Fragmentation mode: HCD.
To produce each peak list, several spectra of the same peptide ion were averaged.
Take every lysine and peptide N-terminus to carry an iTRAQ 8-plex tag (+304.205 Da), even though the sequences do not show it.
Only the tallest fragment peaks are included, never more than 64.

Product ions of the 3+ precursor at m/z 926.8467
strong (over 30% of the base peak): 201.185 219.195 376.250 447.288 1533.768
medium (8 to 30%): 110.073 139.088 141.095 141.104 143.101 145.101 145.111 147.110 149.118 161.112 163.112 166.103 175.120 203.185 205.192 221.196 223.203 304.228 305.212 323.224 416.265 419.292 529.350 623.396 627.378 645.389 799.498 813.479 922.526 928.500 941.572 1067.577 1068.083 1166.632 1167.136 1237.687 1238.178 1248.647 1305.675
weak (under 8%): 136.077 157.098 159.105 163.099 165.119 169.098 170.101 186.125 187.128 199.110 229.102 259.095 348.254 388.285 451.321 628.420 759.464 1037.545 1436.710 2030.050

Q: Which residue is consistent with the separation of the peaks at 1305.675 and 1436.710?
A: The spacing comes out at 131.035. That corresponds to methionine (M), residue mass 131.040.

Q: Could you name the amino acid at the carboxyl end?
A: Arginine (R).

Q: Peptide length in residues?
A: Residue count: 21.

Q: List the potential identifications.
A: AAPTPAKPMGPNDYMVIGLAR
Match confidence: 99%
Other contenders: none found

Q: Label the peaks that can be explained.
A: 136.077 [immonium Y]; 141.104 [internal AP-CO]; 169.098 [internal AP]; 175.120 [y1]; 199.110 [internal PT]; 229.102 [internal PM]; 305.212 [intact tag]; 348.254 [a1]; 376.250 [b1]; 416.265 [y4]; 419.292 [a2]; 447.288 [b2]; 529.350 [y5]; 623.396 [b7 2+]; 627.378 [b4-H2O]; 628.420 [y6]; 645.389 [b4]; 759.464 [y7]; 799.498 [internal PTPAK]; 813.479 [b6]; 922.526 [y8]; 1037.545 [y9]; 1067.577 [y17 2+]; 1068.083 [y17 2+ iso1]; 1166.632 [y19 2+]; 1167.136 [y19 2+ iso1]; 1248.647 [y11]; 1305.675 [y12]; 1436.710 [y13]; 1533.768 [y14]

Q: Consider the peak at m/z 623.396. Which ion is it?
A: mz=623.396; ion=b7 2+; description=the first 7 residues (AAPTPAK), charge 2+

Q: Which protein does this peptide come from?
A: PTS system mannose-specific EIIAB component (manX, P69797), residues 148 to 168.